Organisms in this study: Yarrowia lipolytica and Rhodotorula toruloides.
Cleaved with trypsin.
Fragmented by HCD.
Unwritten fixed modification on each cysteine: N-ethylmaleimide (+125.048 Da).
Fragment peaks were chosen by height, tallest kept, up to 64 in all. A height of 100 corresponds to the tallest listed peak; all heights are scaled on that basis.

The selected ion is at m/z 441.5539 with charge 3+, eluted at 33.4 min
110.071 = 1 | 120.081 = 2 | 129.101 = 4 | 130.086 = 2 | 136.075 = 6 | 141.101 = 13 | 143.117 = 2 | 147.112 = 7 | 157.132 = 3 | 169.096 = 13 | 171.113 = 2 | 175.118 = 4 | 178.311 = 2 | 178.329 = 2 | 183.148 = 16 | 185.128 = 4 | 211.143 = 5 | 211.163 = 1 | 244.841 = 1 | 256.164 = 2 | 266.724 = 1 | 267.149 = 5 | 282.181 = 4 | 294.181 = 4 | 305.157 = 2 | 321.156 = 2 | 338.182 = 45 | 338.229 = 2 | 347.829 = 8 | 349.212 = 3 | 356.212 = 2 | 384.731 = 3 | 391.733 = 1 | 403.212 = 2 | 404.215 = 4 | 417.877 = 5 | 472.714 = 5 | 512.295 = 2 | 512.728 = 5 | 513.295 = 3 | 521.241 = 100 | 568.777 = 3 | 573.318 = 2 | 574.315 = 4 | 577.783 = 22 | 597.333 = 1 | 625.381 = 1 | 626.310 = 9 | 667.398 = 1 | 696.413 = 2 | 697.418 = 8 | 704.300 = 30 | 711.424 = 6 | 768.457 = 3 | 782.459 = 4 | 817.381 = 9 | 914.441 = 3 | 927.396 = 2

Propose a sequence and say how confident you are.
APLPGYDRDYR
Assignment confidence: high, 99%

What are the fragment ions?
imm. Y (136.08) | a(2) (141.10) | b(2) (169.10) | y(1) (175.12) | internal PL-28 (183.15) | internal PL (211.14) | b(3) (282.18) | y(4)^2 (305.16) | y(2)-17 (321.16) | y(2) (338.18) | y(8)^3 (347.83) | y(10)^3 (417.88) | y(7)^2 (472.71) | y(8)-17^2 (512.73) | y(8)^2 (521.24) | y(9)-18^2 (568.78) | y(9)^2 (577.78) | y(10)^2 (626.31) | internal PGYDRD (704.30) | y(7)-17 (927.40)
Likely co-fragmented peptide: LAALSHLR (2+), giving b(2) (185.13) | b(3) (256.16) | y(4) (512.30) | y(5) (625.38) | y(6) (696.41)